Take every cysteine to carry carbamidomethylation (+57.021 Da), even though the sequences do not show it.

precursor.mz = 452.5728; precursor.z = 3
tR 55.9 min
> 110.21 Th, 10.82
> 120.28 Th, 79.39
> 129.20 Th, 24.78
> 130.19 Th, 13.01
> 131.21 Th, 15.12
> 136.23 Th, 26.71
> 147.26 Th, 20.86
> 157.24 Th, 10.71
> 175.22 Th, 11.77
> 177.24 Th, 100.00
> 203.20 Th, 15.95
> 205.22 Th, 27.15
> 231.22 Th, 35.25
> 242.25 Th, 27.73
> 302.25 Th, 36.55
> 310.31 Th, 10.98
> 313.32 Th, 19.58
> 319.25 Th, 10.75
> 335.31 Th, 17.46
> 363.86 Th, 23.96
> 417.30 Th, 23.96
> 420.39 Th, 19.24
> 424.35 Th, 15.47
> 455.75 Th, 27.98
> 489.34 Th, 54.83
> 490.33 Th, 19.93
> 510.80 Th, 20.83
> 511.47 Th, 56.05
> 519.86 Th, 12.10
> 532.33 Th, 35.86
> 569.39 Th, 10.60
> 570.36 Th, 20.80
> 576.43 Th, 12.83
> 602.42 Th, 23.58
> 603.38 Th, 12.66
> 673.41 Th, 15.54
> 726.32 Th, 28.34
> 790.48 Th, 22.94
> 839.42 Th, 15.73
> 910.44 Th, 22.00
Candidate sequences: {"GFLQALGHN[+0.9840]GNVK": "98%"}
Mods: deamidation on N9
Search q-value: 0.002
Neutral mass: 1354.697 Da
Residues the ladder does not order: G1-F2, G7-H8, G10-V12
Fragment ions: 147.26 = y1 | 417.30 = y4 | 532.33 = y5 | 726.32 = y7 | 363.86 = y7++ | 839.42 = y8 | 420.39 = y8++ | 910.44 = y9 | 455.75 = y9++ | 519.86 = y10++ | 576.43 = y11++ | 205.22 = b2 | 129.20 = y1-H2O | 177.24 = a2 | 335.31 = y6++ or b7-H2O++ | 110.21 = immonium H | 120.28 = immonium F

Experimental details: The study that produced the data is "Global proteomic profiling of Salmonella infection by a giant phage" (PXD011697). Experimental condition: organism: Salmonella enterica serovar Typhimurium; material: cells; medium: M9CA medium with glucose. Enzyme: trypsin. Spectrometer: Orbitrap Fusion Lumos. Expect fragment mass errors of up to 0.5 m/z.